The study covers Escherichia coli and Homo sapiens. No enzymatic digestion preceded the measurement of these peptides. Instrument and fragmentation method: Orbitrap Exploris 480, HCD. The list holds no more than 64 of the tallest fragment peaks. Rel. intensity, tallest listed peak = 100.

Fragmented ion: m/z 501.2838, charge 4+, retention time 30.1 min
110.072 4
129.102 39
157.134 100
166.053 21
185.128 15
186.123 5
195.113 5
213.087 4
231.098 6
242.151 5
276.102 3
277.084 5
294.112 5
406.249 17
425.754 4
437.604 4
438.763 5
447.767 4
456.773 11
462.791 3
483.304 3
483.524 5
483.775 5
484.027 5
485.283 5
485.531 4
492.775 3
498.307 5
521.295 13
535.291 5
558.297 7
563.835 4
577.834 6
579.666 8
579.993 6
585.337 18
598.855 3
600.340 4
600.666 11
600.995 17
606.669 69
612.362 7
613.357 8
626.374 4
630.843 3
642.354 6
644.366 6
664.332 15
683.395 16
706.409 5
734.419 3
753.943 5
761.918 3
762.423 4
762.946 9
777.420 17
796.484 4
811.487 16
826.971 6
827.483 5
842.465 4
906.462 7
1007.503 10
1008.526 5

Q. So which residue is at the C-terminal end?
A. Methionine, written M.

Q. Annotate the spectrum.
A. 166.053: y1; 294.112: y2; 535.291: y4; 664.332: y5; 777.420: y6; 906.462: y7; 1007.503: y8; 606.669: y16(3+); 644.366: y17(3+); 483.524: y17(4+); 185.128: b2; 242.151: b3; 796.484: b8; 498.307: b10(2+); 613.357: b12(2+); 734.419: b14(2+); 276.102: y2-H2O; 277.084: y2-NH3; 600.340: y5-CH4SO; 842.465: y7-CH4SO; 425.754: b9-NH3(2+); 157.134: a2; 485.283: p-CH4SO(4+); 186.123: GK internal; 213.087: TE-H2O internal; 231.098: TE internal; 483.775: y17(4+) iso1; 484.027: y17(4+) iso2; 485.531: p-CH4SO(4+) iso1

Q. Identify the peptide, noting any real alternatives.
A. AIGKARQAAKTEIEKLQM(+15.99)
Estimated confidence: near certain, 99%